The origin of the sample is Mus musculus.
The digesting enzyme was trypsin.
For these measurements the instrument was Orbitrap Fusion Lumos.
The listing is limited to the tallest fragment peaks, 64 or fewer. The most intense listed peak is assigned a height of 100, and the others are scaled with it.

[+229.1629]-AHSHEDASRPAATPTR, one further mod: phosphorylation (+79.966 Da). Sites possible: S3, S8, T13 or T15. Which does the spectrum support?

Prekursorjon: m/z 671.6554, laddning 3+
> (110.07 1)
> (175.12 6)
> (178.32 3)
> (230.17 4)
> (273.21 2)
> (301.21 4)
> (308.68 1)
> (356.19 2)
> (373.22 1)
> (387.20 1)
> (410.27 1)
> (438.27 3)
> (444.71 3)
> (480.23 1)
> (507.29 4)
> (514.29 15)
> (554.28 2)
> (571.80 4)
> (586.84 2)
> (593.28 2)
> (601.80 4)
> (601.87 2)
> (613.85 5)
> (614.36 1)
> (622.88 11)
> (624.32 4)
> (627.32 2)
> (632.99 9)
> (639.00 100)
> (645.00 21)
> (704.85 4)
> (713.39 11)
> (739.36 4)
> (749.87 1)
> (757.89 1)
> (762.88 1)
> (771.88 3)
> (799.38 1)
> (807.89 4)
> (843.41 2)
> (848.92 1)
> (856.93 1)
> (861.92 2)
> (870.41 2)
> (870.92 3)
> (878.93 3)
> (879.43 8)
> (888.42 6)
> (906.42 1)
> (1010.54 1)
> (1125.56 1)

It is on S3, making the peptide [+229.1629]-AHS[+79.9663]HEDASRPAATPTR. Checked against y10^2+ at 514.29, y11^2+ at 571.80 and y13^2+ at 704.85: S3 fits, no fit for S8. ion(s): y10^2+ at 514.29, y13^2+ at 704.85 and y7 at 713.39 | fits: S3 | does not fit: T13. The observation of y10^2+ at 514.29, y13^2+ at 704.85 and y7 at 713.39 is consistent with S3 and inconsistent with T15.

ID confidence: 99%
Peak identities: y1 +R 175.12, y3 +PT 373.22, y7 713.39, y10^2+ +ASR 514.29, y11^2+ +D 571.80, y13^2+ +HE 704.85, b1 +[+229.1629]-A 301.21, b2 +H 438.27, y3-17 356.19, y10-17 1010.54, y11-17 1125.56, y12-18^2+ 627.32, y14-98^2+ 739.36, y15-98^2+ 807.89, b3-98 507.29, b5-98^2+ 387.20, b6-98 888.42, b6-98^2+ 444.71, b7-98^2+ 480.23, b9-98^2+ 601.80, b13-98^2+ 771.88, a1 273.21, a2 410.27, precursor-98^3+ 639.00, immonium H 110.07, cleaved tag 230.17